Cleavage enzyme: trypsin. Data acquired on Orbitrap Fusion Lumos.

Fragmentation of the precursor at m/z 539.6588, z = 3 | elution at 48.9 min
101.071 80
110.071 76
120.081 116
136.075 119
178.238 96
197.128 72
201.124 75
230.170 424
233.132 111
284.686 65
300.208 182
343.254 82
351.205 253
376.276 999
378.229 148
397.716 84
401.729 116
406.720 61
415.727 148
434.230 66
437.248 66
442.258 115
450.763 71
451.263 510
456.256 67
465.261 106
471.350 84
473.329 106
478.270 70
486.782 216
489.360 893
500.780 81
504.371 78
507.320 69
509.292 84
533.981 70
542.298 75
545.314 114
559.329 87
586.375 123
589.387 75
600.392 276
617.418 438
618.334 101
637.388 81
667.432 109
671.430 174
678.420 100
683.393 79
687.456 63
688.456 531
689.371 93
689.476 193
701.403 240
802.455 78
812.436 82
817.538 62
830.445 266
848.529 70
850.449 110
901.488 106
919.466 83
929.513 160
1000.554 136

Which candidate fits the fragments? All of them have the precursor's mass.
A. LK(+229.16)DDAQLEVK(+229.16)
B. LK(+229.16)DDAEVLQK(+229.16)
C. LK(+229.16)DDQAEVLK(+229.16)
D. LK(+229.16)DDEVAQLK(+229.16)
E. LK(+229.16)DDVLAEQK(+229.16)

It is D, LK(+229.16)DDEVAQLK(+229.16). The b and y ions that match come to 5 for A, 9 for B, 6 for C, 14 for D and 5 for E.

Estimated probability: 99%
What each peak is: y1 376.276 | y2 489.360 | y4 688.456 | y3 617.418 | cleaved tag 230.170 | y3-NH3 600.392 | b5 830.445 | b4(2+) 351.205 | b4 701.403 | y4-NH3 671.430 | b6 929.513 | b5(2+) 415.727 | b7 1000.554 | b3 586.375 | b6(2+) 465.261 | b2 471.350 | b5-H2O 812.436 | b7(2+) 500.780 | imm Q 101.071 | b4-H2O 683.393 | a5 802.455 | precursor-NH3(3+) 533.981 | b6-H2O(2+) 456.256 | b3-H2O(2+) 284.686 | b5-H2O(2+) 406.720